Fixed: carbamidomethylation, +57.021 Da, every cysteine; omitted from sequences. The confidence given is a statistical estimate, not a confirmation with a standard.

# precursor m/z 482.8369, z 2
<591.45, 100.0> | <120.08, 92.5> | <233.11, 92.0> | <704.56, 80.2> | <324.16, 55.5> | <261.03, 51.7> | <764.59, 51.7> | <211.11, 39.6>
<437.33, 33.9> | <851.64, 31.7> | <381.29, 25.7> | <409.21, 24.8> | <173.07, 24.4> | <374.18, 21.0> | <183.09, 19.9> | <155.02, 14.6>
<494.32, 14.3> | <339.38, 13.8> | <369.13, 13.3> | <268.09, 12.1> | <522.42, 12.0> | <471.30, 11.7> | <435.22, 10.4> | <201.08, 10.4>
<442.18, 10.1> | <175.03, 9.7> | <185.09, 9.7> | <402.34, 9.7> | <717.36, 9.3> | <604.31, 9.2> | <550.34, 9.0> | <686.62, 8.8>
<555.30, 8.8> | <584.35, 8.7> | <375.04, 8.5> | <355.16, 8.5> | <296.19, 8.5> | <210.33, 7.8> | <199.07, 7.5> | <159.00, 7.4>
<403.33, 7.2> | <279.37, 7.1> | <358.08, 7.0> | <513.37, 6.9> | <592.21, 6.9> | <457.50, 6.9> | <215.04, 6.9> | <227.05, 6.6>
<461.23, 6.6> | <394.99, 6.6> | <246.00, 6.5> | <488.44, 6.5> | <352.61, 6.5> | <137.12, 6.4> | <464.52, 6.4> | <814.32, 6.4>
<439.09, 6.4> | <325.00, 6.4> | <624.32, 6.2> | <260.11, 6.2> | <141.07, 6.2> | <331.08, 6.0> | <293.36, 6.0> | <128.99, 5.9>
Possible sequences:
1) LFLPLILK[+8.0142] (99%)
Mods: a heavy SILAC label on K8
Precursor error: -2.0 ppm
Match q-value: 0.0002
Source protein: Glucoside xylosyltransferase 1 (GXYLT1, Q4G148)
Stretches of unproven order: none
Marked peaks: 120.08 -> imm. F; 137.12 -> y1-18; 155.02 -> y1; 233.11 -> a2; 261.03 -> b2; 268.09 -> y2; 296.19 -> y5(2+); 374.18 -> b3; 381.29 -> y3; 471.30 -> b4; 494.32 -> y4; 584.35 -> b5; 591.45 -> y5; 704.56 -> y6; 851.64 -> y7

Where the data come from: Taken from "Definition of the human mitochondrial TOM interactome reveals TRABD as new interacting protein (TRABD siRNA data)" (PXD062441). The biological source of the sample is Homo sapiens. Digested with trypsin. The measurements used Orbitrap Ascend as the mass spectrometer and HCD for fragmentation. Fragment m/z values are accurate only to about 0.5.